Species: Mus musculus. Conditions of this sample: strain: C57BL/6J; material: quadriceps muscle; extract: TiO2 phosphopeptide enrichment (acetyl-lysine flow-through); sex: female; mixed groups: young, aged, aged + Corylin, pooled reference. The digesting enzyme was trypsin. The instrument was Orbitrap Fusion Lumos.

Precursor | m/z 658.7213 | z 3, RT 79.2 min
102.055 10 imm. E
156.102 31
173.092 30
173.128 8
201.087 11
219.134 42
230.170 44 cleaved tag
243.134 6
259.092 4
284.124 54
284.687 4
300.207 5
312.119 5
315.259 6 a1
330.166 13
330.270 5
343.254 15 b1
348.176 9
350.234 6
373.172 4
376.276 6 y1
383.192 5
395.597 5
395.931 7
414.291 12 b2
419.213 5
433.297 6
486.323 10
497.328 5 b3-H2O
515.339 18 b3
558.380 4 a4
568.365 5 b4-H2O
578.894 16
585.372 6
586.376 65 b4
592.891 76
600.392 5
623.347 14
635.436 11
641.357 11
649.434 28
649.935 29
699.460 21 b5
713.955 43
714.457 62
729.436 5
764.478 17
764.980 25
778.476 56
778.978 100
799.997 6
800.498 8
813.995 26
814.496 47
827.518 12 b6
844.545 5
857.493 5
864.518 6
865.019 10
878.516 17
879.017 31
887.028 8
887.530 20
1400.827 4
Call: [TMT6plex]-LATALQK[Lactyl]LEEAEK[TMT6plex] - possible